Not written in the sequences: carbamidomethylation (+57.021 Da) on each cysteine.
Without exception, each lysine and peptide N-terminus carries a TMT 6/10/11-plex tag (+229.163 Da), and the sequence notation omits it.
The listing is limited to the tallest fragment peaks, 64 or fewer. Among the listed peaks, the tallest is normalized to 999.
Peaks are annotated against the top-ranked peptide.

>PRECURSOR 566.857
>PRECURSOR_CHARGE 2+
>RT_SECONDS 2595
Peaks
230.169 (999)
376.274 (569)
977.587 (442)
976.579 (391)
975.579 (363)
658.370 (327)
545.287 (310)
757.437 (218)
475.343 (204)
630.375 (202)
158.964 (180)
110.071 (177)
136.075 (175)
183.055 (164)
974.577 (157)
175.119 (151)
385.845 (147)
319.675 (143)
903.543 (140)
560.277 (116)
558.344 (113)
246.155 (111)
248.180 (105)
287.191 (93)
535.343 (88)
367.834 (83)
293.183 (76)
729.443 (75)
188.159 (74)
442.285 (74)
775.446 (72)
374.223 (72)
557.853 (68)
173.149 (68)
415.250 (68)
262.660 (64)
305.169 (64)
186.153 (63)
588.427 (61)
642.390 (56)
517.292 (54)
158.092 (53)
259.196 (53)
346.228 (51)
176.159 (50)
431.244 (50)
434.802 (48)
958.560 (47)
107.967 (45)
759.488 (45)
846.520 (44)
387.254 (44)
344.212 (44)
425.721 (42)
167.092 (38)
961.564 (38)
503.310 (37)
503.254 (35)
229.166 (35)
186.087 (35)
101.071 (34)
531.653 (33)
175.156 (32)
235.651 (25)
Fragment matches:
- y1 +K, 376.274
- y2 +V, 475.343
- y3 +L, 588.427
- y5 +GN, 759.488
- y6 +S, 846.520
- b1 +G, 287.191
- b2 +S, 374.223
- b3 +G, 431.244
- b4 +N, 545.287
- b5 +L, 658.370
- b6 +V, 757.437
- y6-NH3++, 415.250
- a1, 259.196
- a2, 346.228
- a4, 517.292
- a5, 630.375
- a6, 729.443
- precursor-H2O++, 557.853
- precursor-NH3++, 558.344
- whole tag, 230.169
Sequence: GSGNLVK
Confidence: near certain
Not ruled out: none
Elemental formula: C44[13C]8H91N11[15N]2O14
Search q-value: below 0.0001
Order not fixed by the main ion series: none

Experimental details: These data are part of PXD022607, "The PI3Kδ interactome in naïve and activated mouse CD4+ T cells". Species sampled: Mus musculus. Recorded for this sample: material: CD4+ T cell blasts; extract: streptavidin affinity purification; mixed: p110δ-AviTag vs control pull-down, unstimulated vs TCR-stimulated. The proteins underwent trypsin digestion. Fragment spectra were generated by HCD and measured on Q Exactive Plus.